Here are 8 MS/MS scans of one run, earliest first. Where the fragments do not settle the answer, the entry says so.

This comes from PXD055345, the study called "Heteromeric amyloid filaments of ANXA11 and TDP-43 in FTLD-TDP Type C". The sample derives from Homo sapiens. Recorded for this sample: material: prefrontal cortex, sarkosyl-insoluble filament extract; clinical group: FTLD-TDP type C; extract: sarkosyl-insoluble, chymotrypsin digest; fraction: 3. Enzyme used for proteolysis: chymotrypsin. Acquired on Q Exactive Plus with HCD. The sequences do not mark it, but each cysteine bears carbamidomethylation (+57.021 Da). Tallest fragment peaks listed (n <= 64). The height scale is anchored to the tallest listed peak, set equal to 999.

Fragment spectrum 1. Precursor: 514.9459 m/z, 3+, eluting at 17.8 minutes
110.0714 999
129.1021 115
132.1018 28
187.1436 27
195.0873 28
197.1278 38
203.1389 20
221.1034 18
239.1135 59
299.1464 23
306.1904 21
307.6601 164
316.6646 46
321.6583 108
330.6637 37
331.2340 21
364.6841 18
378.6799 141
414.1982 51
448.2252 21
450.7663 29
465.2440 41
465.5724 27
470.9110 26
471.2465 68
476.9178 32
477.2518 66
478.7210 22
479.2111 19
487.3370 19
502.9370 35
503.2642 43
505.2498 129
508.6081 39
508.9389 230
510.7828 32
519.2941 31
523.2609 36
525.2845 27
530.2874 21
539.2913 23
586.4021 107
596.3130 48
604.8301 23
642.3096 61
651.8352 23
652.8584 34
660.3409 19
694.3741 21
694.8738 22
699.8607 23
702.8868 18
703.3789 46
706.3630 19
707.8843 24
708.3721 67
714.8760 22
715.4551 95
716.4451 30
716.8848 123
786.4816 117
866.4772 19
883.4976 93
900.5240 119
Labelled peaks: nothing assigned
Suggested sequence: not identified
Measured neutral mass: 1541.816 Da

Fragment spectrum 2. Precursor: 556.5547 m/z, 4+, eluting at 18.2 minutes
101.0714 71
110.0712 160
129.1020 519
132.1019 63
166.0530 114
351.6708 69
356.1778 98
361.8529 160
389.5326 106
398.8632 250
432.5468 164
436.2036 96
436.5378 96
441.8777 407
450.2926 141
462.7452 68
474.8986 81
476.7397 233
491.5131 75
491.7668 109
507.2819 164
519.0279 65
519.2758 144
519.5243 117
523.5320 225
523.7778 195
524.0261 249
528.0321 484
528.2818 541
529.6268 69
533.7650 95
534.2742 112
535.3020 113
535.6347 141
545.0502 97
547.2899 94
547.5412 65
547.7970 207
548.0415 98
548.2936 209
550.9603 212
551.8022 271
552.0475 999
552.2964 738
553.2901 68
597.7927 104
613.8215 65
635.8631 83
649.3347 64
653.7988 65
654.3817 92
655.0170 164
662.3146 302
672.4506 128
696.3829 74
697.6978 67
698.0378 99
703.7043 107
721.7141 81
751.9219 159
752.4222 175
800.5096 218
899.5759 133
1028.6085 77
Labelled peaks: 101.0714 is Imm-Q; 110.0712 is Imm-H; 132.1019 is y1; 351.6708 is b5++; 356.1778 is b8+++; 398.8632 is b9+++; 441.8777 is b10+++; 450.2926 is y7++; 474.8986 is b11+++; 476.7397 is b7++; 533.7650 is b8++; 551.8022 is prec-H2O++++; 552.0475 is prec-NH3++++; 552.2964 is prec-NH3++++ isotope; 597.7927 is b9++; 635.8631 is y10++; 653.7988 is b10-NH3++; 655.0170 is b15+++; 662.3146 is b10++; 672.4506 is y5; 697.6978 is b16+++; 698.0378 is b16+++ isotope; 752.4222 is y12-NH3++; 800.5096 is y6; 899.5759 is y7
Suggested sequence: RRMEELHNQEVQKRKQL with an M+1 precursor
Confidence: 99%
Share of listed intensity explained: 47%
Species: Homo sapiens
Measured neutral mass: 2222.190 Da (M+1 peak)

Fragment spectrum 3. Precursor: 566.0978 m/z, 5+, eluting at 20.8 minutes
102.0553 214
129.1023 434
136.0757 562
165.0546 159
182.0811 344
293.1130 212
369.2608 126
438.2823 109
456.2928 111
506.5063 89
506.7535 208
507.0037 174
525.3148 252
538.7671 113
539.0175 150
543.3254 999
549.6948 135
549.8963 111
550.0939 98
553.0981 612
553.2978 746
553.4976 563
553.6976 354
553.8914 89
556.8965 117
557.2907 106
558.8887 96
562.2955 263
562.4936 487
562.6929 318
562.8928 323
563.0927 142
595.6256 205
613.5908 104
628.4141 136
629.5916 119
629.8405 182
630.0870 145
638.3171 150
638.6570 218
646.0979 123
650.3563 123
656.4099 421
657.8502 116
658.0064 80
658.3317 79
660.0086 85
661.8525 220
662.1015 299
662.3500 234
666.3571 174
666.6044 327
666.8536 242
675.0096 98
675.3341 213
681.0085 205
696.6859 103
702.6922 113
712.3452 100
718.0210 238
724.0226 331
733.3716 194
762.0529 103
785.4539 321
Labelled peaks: 102.0553 is Imm-E; 136.0757 is Imm-Y; 182.0811 is y1; 293.1130 is y2-H2O; 369.2608 is b3; 438.2823 is b4-H2O; 456.2928 is b4; 525.3148 is b5-H2O; 543.3254 is b5; 553.0981 is prec-CH4SO^5; 553.2978 is prec-CH4SO^5 isotope; 553.4976 is prec-CH4SO^5 2nd isotope; 553.6976 is prec-CH4SO^5 3rd isotope; 562.2955 is prec-H2O^5; 562.4936 is prec-NH3^5; 562.6929 is prec-NH3^5 isotope; 562.8928 is prec-NH3^5 2nd isotope; 563.0927 is prec-NH3^5 3rd isotope; 595.6256 is y14+++; 628.4141 is a6; 638.3171 is y15+++; 638.6570 is y15+++ isotope; 656.4099 is b6; 681.0085 is y16+++; 724.0226 is y17+++; 785.4539 is b7
Suggested sequence: RVISSIEQKTERNEKKQQM[+15.9949]GKEY with an M+1 precursor
Confidence: 90%
Share of listed intensity explained: 60%
Species: Homo sapiens
Measured neutral mass: 2825.453 Da (M+1 peak)

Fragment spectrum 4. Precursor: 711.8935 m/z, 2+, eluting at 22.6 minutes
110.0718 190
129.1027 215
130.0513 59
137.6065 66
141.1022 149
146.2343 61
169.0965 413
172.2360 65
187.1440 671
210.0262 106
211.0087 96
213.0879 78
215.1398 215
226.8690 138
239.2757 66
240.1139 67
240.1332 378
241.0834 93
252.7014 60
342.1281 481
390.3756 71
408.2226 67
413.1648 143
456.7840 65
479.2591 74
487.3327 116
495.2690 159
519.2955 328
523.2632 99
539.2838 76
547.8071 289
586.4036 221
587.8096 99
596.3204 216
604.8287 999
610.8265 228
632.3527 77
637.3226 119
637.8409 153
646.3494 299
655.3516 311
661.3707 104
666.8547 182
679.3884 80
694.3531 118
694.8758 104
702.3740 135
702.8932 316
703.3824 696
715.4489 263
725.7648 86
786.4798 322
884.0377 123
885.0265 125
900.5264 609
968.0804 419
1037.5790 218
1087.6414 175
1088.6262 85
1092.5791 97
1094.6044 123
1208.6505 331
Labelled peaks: 110.0718 is Imm-H; 187.1440 is a2; 215.1398 is b2; 487.3327 is y4; 495.2690 is a5; 519.2955 is y9++; 523.2632 is b5; 547.8071 is y10++; 586.4036 is y5; 596.3204 is y11-NH3++; 604.8287 is y11++; 610.8265 is b11++; 637.8409 is b12-NH3++; 646.3494 is b12++; 661.3707 is y12++; 702.8932 is prec-H2O++; 703.3824 is prec-NH3++; 715.4489 is y6; 786.4798 is y7; 900.5264 is y8; 1037.5790 is y9; 1094.6044 is y10; 1208.6505 is y11
Suggested sequence: TINGHNAEVRKAL
Confidence: 99%
Share of listed intensity explained: 57%
Species: Homo sapiens
Measured neutral mass: 1421.772 Da
Cleavage: one end was not made by the enzyme

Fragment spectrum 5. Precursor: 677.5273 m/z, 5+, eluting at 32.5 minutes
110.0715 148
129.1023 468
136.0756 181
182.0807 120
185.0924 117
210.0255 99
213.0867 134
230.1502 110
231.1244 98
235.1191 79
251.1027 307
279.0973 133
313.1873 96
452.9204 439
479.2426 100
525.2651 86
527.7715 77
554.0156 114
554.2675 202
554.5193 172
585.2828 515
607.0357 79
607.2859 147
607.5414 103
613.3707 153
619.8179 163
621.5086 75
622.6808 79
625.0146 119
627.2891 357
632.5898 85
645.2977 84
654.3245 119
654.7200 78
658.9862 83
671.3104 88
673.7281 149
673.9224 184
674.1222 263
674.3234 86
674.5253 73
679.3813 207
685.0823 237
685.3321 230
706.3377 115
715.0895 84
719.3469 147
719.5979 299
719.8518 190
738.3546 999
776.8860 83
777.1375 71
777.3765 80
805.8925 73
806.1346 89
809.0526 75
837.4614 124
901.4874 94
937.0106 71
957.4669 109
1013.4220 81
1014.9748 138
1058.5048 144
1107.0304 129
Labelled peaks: 110.0715 is Imm-H; 136.0756 is Imm-Y; 182.0807 is y1; 185.0924 is PS internal; 213.0867 is PD internal; 230.1502 is TK internal; 235.1191 is HP internal; 251.1027 is a2; 279.0973 is b2; 313.1873 is PSK internal; 452.9204 is y11+++; 479.2426 is b8++; 525.2651 is PSKPD internal; 527.7715 is b9++; 585.2828 is b10++; 621.5086 is y27^5; 627.2891 is b5-H2O; 645.2977 is b5; 673.7281 is prec-NH3^5; 738.3546 is y19+++; 809.0526 is y21+++; 1013.4220 is b18++; 1058.5048 is y18++; 1107.0304 is y19++
Suggested sequence: DYTKHPSKPDPSGECNPDLRLRGHQKEGY with an M+2 precursor
Confidence: 90%
Share of listed intensity explained: 46%
Species: Homo sapiens
Measured neutral mass: 3382.600 Da (M+2 peak)

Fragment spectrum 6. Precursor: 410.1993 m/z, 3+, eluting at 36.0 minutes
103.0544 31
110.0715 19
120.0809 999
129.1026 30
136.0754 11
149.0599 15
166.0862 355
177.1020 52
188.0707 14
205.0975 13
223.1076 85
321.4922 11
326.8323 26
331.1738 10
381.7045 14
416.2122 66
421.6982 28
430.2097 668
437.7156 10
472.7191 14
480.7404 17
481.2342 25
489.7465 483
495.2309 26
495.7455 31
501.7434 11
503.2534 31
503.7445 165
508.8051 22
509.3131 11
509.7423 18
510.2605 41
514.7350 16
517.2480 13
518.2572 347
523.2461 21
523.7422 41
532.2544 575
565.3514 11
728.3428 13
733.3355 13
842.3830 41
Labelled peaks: 120.0809 is Imm-F; 166.0862 is y1; 205.0975 is y2-H2O; 223.1076 is y2; 331.1738 is b3; 421.6982 is b9-NH3++; 430.2097 is b9++; 495.2309 is b10-NH3++; 503.7445 is b10++; 523.2461 is b11-H2O++; 523.7422 is b11-NH3++; 532.2544 is b11++; 728.3428 is b8-NH3; 842.3830 is b9-NH3
Suggested sequence: SSRSGRGGNFGF
Confidence: 90%
Share of listed intensity explained: 68%
Species: Homo sapiens
Measured neutral mass: 1227.576 Da
Cleavage: one end was not made by the enzyme

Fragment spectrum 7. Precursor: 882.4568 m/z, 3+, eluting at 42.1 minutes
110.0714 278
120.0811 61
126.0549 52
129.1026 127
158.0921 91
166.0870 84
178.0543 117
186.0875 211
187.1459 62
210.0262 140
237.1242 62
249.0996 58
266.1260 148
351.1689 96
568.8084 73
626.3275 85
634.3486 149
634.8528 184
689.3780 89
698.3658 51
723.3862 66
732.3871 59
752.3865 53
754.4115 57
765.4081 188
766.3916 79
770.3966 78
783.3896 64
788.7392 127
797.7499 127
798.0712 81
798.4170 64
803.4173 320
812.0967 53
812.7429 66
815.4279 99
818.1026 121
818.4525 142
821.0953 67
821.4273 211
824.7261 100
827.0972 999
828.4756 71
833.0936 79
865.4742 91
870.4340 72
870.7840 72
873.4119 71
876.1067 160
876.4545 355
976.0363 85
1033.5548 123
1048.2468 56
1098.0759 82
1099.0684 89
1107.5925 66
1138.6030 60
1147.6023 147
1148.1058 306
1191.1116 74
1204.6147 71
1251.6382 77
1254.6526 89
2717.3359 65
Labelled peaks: 110.0714 is Imm-H; 120.0811 is Imm-F; 166.0870 is y1; 237.1242 is y2; 249.0996 is b2-NH3; 266.1260 is b2; 351.1689 is y3; 568.8084 is b9++; 626.3275 is b10++; 754.4115 is b12++; 766.3916 is b6; 818.4525 is b13++; 876.4545 is prec-NH3+++; 976.0363 is b16++; 1033.5548 is b17++; 1098.0759 is b18++; 1138.6030 is b19-H2O++; 1147.6023 is b19++; 1148.1058 is b19++ isotope; 1204.6147 is b20++; 1251.6382 is b10
Suggested sequence: HQDEKKKLEDKKKSLDDEVNAF with an M+1 precursor
Confidence: 99%
Share of listed intensity explained: 32%
Species: Homo sapiens
Measured neutral mass: 2644.349 Da (M+1 peak)

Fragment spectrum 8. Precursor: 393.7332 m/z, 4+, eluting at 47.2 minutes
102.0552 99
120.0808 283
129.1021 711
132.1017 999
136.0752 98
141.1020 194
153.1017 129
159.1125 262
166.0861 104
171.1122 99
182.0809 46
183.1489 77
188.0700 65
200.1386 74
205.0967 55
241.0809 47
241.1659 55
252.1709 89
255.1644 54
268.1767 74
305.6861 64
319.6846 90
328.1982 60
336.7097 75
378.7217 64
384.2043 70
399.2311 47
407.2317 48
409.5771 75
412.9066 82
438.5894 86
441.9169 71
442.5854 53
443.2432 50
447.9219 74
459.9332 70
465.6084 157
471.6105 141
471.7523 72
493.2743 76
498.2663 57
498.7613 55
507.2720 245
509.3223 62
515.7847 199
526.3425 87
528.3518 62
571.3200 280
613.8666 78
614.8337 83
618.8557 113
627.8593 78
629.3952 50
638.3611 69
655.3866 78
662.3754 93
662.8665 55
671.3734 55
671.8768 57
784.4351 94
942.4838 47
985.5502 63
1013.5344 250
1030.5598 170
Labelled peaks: 102.0552 is Imm-E; 132.1017 is y1; 200.1386 is AK internal; 255.1644 is b4-NH3++; 268.1767 is b2-NH3; 319.6846 is b5-NH3++; 328.1982 is b5++; 384.2043 is b6-NH3++; 443.2432 is b7++; 447.9219 is b12+++; 471.7523 is b8++; 498.2663 is b9-H2O++; 498.7613 is b9-NH3++; 507.2720 is b9++; 509.3223 is b4-NH3; 526.3425 is b4; 571.3200 is b10++; 618.8557 is b11-H2O++; 627.8593 is b11++; 638.3611 is b5-NH3; 655.3866 is b5; 662.3754 is b12-H2O++; 662.8665 is b12-NH3++; 671.3734 is b12++; 671.8768 is b12++ isotope; 784.4351 is b6; 942.4838 is b8; 1013.5344 is b9
Suggested sequence: KRLQEETGAKISVL
Confidence: 99%
Share of listed intensity explained: 46%
Species: Homo sapiens
Measured neutral mass: 1570.904 Da
Cleavage: one end was not made by the enzyme